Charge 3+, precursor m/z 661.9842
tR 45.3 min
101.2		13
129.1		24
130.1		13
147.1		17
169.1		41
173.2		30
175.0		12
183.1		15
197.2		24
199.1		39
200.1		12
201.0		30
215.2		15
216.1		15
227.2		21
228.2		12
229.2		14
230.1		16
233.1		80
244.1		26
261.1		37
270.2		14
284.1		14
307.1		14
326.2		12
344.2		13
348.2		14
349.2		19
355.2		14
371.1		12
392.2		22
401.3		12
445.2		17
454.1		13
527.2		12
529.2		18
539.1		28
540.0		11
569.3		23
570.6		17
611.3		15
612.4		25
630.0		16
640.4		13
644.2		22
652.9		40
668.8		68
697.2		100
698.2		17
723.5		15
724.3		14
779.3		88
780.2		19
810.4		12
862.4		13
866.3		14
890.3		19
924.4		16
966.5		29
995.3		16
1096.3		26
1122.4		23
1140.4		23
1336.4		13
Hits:
1. M(+15.99)LSATQPVSENLPAHGC(+57.02)R, probability 99%
Elemental formula: C81H134N26O28S2; Monoisotopic mass: 1982.9302 Da; Explained intensity: 35%; Backbone bonds with an ion: 11 of 17; Residues whose order the peaks leave open: M1-L2, A4-Q6, P7-V8, P13-A14, G16-C17
Labelled peaks:
y6 697.2
a2 233.1
y12++ 668.8
b2 261.1
y10 1140.4
b12++ 644.2
y3 392.2
y6++ 349.2
y4 529.2
y10++ 570.6
y6 M+1 698.2
y8 924.4
b3 348.2
y12 1336.4
y16++ 862.4
y1 175.0
y9++ 527.2
y7 810.4

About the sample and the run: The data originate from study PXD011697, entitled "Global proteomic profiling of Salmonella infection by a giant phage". The sample material stems from Salmonella phage SPN3US. Experimental condition: material: cells; medium: M9CA medium with glucose. Cleaved with trypsin. The data come from Orbitrap Fusion Lumos. MS2 resolution: low (0.5 m/z tolerance).